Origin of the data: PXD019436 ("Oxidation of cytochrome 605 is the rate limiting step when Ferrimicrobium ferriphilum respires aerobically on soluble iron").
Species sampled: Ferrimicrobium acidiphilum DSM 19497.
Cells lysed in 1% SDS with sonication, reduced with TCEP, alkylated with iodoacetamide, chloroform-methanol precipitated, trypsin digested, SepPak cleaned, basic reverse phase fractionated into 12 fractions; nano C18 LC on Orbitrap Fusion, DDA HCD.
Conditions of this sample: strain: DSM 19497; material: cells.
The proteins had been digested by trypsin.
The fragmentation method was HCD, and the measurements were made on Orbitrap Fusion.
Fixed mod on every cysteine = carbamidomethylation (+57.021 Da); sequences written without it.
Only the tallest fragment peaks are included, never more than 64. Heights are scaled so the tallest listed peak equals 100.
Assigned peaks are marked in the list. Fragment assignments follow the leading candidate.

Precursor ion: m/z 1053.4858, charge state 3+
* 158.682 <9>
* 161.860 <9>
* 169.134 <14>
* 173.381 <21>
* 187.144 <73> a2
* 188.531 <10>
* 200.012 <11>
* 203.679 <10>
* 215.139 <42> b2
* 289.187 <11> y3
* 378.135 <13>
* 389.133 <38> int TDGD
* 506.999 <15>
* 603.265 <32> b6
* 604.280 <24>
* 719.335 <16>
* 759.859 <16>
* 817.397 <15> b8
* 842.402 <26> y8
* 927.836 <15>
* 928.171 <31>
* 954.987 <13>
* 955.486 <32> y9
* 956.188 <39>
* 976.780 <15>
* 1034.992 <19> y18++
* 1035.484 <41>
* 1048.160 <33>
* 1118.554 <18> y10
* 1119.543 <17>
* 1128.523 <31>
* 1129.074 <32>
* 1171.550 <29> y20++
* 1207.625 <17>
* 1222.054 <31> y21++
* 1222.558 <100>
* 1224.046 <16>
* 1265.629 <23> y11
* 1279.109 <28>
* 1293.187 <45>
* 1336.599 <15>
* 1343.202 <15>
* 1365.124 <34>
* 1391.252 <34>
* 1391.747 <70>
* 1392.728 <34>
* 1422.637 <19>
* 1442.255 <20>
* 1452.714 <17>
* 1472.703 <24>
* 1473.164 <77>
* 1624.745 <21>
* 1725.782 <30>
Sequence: TITDGDITSWCALTGDWFYLHTDAEAAK [fairly confident]
Modifications: only the fixed ones
Calculated mass: 3157.4339 Da
Precursor error: +0.5 ppm
Backbone bonds with an ion: 10 of 27
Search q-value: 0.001
Residues whose order the peaks leave open: T1-I2, T3-D6, S9-W10, C11-W17, H21-E25, A26-K28